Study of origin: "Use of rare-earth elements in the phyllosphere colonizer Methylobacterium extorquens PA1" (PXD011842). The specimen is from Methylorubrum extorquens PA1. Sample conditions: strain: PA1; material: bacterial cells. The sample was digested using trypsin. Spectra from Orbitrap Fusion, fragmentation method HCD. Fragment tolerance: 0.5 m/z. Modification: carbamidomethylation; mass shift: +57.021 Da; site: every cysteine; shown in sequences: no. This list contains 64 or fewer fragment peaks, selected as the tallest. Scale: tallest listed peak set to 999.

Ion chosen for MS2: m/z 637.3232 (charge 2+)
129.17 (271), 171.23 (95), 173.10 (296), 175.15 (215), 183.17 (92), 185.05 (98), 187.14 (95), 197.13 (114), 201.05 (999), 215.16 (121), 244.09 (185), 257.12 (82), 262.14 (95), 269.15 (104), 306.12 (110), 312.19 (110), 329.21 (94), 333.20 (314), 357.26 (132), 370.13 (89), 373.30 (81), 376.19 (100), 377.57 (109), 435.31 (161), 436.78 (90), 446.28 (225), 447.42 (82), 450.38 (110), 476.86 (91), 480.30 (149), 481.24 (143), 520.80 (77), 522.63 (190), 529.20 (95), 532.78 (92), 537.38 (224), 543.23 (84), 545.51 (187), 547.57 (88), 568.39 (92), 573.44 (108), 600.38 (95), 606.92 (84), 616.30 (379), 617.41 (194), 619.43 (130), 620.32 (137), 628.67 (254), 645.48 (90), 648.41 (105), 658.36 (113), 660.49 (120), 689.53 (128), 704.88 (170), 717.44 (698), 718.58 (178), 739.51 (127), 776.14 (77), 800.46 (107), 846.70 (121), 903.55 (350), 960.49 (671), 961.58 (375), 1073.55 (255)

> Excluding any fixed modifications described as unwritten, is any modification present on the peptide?
No modifications to list.

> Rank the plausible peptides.
AELGGEGDVLASR (confidence 99%)

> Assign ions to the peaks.
173.10 a2, 175.15 y1, 183.17 b2-18, 201.05 b2, 262.14 y2, 333.20 y3, 446.28 y4, 447.42 y4 isotope, 537.38 y11(2+), 660.49 y6, 717.44 y7, 718.58 y7 isotope, 903.55 y9, 960.49 y10, 961.58 y10 isotope, 1073.55 y11

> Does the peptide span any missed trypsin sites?
No.

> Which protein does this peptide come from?
AMP-binding protein (KEC54_21200, A0AAX3WDW5), residues 198 to 210.

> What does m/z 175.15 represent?
m/z 175.15: y1, the last residue (R), charge 1+.